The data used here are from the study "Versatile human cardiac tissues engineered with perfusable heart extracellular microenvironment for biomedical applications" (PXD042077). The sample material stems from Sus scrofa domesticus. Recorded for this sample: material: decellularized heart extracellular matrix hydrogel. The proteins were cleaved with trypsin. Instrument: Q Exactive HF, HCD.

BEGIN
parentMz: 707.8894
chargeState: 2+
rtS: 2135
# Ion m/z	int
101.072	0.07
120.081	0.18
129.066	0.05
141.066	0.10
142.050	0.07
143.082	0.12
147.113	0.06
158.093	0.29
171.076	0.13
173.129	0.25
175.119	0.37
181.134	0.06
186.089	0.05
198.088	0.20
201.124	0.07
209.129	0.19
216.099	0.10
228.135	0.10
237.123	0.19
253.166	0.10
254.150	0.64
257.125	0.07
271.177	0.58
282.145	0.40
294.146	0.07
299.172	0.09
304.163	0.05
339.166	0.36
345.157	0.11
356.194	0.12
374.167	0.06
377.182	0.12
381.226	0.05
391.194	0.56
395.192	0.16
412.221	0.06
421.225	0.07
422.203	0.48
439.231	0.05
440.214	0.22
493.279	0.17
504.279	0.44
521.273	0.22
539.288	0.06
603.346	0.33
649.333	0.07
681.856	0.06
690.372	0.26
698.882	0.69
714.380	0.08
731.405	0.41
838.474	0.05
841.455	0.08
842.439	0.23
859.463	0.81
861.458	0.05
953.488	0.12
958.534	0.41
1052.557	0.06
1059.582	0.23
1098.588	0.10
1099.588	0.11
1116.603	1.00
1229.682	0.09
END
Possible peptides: {"(cam)-QLGTVQQVISER": "60%"}
Observed mass: 1413.764 Da
What each peak is: 101.072 -> imm(Q), 158.093 -> a1, 173.129 -> internal TV-CO, 175.119 -> y1, 186.089 -> b1, 201.124 -> internal TV, 228.135 -> internal VQ, 257.125 -> internal QQ, 271.177 -> a2, 282.145 -> b2-NH3, 299.172 -> b2, 304.163 -> y2, 339.166 -> b3-NH3, 356.194 -> b3, 374.167 -> y3-NH3, 391.194 -> y3, 439.231 -> b4-H2O, 440.214 -> b4-NH3, 504.279 -> y4, 539.288 -> b5-NH3, 603.346 -> y5, 698.882 -> prec-H2O++, 714.380 -> y6-NH3, 731.405 -> y6, 841.455 -> y7-H2O, 842.439 -> y7-NH3, 859.463 -> y7, 958.534 -> y8, 1059.582 -> y9, 1098.588 -> y10-H2O, 1099.588 -> y10-H2O M+1, 1116.603 -> y10, 1229.682 -> y11